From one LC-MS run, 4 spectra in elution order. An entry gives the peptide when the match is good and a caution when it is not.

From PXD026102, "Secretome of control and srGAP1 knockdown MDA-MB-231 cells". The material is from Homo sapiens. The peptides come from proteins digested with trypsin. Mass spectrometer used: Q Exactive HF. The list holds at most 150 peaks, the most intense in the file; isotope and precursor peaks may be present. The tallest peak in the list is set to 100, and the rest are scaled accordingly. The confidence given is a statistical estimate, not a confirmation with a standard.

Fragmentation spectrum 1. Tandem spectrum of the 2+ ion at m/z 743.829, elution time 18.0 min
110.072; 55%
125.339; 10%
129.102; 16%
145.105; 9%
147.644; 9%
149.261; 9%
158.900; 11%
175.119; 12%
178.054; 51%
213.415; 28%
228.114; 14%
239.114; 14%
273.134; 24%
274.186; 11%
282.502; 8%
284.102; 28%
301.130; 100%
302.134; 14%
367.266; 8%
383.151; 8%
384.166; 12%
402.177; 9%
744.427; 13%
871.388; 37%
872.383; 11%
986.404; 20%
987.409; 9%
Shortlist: unassigned

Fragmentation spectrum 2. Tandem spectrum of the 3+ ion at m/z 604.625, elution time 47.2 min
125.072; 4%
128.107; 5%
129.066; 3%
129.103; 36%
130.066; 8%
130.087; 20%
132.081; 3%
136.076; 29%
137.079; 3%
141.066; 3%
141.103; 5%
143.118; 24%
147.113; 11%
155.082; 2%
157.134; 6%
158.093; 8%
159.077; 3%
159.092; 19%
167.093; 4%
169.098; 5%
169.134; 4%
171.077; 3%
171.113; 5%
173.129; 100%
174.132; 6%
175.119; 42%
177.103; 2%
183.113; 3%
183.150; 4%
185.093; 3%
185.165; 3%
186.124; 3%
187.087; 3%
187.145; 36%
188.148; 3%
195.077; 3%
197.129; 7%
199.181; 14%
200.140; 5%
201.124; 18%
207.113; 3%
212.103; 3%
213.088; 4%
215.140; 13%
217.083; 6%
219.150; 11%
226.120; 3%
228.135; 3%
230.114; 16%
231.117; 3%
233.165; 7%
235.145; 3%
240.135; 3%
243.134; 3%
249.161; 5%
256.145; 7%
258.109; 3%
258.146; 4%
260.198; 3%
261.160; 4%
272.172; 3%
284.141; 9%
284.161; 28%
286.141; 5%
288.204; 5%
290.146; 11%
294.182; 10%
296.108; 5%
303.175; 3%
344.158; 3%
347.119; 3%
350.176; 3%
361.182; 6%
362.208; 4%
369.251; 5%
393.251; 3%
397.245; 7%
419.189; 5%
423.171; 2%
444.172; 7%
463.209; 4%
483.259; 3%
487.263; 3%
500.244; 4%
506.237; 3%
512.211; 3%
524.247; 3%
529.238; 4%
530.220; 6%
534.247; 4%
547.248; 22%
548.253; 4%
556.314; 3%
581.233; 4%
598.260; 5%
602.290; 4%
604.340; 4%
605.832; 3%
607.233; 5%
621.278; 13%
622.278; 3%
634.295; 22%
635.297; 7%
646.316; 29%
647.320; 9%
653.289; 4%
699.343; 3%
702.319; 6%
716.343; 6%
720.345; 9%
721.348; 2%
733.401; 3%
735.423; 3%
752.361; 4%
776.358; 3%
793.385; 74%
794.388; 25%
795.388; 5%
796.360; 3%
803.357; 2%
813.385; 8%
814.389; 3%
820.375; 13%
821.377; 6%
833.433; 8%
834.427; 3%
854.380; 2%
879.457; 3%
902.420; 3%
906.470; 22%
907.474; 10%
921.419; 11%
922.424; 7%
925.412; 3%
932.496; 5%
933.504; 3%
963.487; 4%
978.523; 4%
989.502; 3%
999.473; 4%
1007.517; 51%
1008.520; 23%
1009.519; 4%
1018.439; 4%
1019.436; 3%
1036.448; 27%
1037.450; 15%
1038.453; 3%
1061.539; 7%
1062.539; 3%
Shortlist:
* NPDRDSKPWC(cam)YVFK (prob. 90%)
Monoisotopic mass: 1810.8461 Da
Annotation: y1-H2O+ (129.10) | y1-NH3+ (130.09) | imm Y (136.08) | imm Y isotope (137.08) | y1+ (147.11) | imm W (159.09) | b2-NH3+ (195.08) | y3++ (197.13) | b2+ (212.10) | y2+ (294.18) | y3+ (393.25) | y7++ (500.24) | y4+ (556.31) | b5-NH3+ (581.23) | b5+ (598.26) | y5+ (716.34) | b7-NH3+ (796.36) | b7+ (813.39) | b7+ isotope (814.39) | y6+ (902.42) | y7+ (999.47)
Probable co-eluting peptide: SITLFVQEDR (2+), giving y1+ (175.12) | b2+ (201.12) | y2+ (290.15) | y3+ (419.19) | y4+ (547.25) | y5+ (646.32) | y6+ (793.39) | y7+ (906.47) | y8+ (1007.52)

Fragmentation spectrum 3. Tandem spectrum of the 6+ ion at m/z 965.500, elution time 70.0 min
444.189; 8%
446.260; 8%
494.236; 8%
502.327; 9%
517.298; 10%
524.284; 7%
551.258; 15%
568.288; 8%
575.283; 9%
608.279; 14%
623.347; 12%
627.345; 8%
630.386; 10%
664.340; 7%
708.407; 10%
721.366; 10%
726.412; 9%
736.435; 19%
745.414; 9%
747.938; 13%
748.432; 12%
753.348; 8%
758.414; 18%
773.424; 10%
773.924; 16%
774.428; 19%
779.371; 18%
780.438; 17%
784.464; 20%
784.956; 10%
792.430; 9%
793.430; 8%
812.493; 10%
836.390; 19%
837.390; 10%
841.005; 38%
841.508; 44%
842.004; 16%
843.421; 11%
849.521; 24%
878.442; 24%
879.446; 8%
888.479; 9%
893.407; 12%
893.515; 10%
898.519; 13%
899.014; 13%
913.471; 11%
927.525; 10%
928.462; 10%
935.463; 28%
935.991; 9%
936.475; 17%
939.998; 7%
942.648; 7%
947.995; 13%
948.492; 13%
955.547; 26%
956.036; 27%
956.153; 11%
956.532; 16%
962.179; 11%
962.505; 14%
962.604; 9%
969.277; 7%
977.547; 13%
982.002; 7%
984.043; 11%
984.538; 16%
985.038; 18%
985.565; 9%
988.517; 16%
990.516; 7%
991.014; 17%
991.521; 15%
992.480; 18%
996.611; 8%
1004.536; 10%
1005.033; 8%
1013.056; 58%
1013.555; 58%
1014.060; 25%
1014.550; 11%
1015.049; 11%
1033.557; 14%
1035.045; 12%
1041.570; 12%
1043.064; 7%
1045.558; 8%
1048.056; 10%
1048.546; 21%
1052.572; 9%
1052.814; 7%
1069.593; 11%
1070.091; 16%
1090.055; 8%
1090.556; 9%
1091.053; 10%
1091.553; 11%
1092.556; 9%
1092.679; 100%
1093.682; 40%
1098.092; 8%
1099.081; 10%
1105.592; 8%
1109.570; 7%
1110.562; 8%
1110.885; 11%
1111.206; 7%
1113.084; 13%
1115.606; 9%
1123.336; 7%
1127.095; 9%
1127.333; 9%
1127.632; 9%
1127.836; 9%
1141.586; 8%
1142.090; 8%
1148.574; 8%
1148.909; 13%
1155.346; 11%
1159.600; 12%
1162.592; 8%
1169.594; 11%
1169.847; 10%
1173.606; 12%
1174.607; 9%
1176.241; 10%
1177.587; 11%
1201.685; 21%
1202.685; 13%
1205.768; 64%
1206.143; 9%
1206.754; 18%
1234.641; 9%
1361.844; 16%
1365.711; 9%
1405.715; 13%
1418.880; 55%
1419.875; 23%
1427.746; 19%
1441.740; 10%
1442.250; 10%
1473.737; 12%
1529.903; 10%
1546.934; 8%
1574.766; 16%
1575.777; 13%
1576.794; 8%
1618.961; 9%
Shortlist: no reliable match
Part of the spectrum fits: VTIAQGGVLPNIQAVLLPK (2+), giving b7+ (627.35) | b8+ (726.41) | y10+ (1092.68) | y11+ (1205.77) | y13+ (1361.84) | y14+ (1418.88) | y15+ (1546.93)

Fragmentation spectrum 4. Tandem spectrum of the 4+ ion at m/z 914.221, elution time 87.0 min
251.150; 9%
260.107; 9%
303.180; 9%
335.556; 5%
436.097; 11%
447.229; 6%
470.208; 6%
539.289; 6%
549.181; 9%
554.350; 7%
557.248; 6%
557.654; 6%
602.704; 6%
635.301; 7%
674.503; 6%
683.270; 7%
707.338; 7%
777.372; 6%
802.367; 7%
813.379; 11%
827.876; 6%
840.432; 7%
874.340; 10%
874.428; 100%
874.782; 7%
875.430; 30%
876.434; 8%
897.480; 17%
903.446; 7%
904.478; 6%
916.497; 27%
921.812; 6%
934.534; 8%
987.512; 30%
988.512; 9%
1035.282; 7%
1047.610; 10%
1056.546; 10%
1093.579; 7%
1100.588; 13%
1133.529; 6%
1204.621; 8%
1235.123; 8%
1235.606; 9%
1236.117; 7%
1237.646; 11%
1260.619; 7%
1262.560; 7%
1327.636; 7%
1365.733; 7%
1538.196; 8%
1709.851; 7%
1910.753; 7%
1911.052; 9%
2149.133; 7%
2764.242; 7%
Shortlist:
* QMVETELKLIC(cam)C(cam)DILDVLDKHLIPAANTGESK (prob. 90%)
Monoisotopic mass: 3652.8514 Da
Annotation: int(HL) (251.15) | b2+ (260.11) | int(C(cam)C(cam)D) (436.10) | b4-H2O+ (470.21) | int(IC(cam)C(cam)D) (549.18) | y6+ (635.30) | y8+ (777.37) | b13-NH3++ (802.37) | b7-H2O+ (813.38) | y9+ (874.43) | y9+ isotope (875.43) | y9+ 2nd isotope (876.43) | y17++ (904.48) | y10+ (987.51) | y10+ isotope (988.51) | y11+ (1100.59) | y22++ (1235.12) | y12+ (1237.65) | y13+ (1365.73) | y20+ (2149.13)